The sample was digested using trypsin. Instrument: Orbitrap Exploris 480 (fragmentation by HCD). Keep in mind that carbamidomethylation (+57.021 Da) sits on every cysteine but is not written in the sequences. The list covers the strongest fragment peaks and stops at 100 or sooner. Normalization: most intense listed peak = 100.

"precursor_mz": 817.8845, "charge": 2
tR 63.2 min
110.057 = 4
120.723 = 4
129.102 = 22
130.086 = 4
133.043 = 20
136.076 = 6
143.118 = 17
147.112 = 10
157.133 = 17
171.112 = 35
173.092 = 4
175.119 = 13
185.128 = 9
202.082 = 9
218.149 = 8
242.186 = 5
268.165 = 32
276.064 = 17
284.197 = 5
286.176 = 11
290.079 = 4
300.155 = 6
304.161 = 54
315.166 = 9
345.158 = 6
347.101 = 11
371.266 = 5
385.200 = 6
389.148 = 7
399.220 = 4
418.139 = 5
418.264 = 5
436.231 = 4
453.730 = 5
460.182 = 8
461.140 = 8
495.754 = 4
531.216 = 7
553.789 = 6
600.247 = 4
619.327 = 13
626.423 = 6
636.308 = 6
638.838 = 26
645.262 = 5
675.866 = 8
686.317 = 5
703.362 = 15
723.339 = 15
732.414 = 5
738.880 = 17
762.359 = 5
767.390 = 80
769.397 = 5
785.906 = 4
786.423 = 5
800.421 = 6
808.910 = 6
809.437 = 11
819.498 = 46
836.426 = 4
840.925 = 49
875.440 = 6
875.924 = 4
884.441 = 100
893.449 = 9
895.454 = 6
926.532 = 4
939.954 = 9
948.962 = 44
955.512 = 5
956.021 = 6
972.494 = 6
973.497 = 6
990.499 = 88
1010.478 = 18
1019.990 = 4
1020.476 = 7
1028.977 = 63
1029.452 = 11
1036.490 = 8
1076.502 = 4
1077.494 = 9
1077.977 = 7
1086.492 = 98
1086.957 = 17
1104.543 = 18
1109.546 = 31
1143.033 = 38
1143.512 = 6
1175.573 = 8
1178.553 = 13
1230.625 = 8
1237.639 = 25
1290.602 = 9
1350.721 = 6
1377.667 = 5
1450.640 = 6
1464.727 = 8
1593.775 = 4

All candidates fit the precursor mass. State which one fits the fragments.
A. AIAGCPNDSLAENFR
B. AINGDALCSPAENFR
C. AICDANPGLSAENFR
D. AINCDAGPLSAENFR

It's C: AICDANPGLSAENFR. Matching b and y ions: 6 for A, 5 for B, 17 for C and 10 for D.

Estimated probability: 0.99
Marked peaks: y9 (990.499), imm C(cam) (133.043), y10 (1104.543), a2 (157.133), y6 (723.339), y1 (175.119), b2 (185.128), y8 (893.449), y12 (1290.602), y11 (1175.573), b4 (460.182), b5 (531.216), y9-H2O iso1 (973.497), y8-H2O (875.440), y13 (1450.640), b3 (345.158), y9-H2O (972.494), y5 (636.308), b6 (645.262), y7 (836.426), y9 2+ (495.754), y3 (436.231)
Apparently also in the isolation window: ATLIKVDNAYESLAK, 2+, precursor 818.45. Ions: y1 (147.112), b2 (173.092), y2 (218.149), b3 (286.176), y4 (418.264), b6 (626.423), y8 (895.454), b9 (926.532), y9 (1010.478), y10 (1109.546), y11 (1237.639), y12 (1350.721)